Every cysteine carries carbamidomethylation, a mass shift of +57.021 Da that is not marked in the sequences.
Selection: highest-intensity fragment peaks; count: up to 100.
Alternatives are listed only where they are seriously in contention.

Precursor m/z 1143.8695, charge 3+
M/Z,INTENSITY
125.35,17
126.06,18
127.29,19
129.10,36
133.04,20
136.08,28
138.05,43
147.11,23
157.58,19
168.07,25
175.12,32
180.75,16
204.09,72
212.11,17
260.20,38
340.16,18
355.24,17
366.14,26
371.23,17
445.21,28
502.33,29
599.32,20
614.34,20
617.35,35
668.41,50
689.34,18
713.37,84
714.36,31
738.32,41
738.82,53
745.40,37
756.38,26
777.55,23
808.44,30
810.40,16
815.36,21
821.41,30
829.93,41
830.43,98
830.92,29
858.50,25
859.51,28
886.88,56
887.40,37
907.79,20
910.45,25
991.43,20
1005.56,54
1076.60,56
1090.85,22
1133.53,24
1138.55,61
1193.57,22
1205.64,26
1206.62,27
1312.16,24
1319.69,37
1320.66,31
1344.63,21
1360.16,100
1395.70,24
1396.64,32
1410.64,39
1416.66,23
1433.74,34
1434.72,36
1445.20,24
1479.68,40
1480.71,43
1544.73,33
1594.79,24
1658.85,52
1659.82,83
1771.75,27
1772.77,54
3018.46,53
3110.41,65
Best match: KPVMVIGTCTCYSNCPQNNEAFLQDLELK
Reliability: 99%
Mods: only the fixed ones
Formula: C146H233N39O48S4
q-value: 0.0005
Stretches of unproven order: K1-I6, G7-Y12, S13-C15, P16-Q17, L26-E27
Fragment ions: 147.11 is y1+; 260.20 is y2+; 502.33 is y4+; 617.35 is y5+; 745.40 is y6+; 858.50 is y7+; 1005.56 is y8+; 1076.60 is y9+; 1205.64 is y10+; 1319.69 is y11+; 1433.74 is y12+; 1658.85 is y14+; 829.93 is y14++; 668.41 is b6+; 1410.64 is b12+; 1771.75 is b15+; 129.10 is y1-H2O+; 371.23 is y3-H2O+; 1544.73 is y13-NH3+; 821.41 is y14-NH3++; 1479.68 is b13-H2O+; 340.16 is PQN internal; 133.04 is Imm-C(cam); 136.08 is Imm-Y; 1772.77 is b15+ isotope

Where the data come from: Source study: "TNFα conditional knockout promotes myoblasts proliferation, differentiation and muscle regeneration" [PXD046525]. Source organism: Mus musculus. The sample: material: primary myoblasts; genotype: floxed control (Tnf flox); time: 2 days differentiation; extract: cytoplasmic protein fraction. Enzymatic digestion was performed using trypsin. The instrument in this experiment was Orbitrap Exploris 480; ions were fragmented by HCD.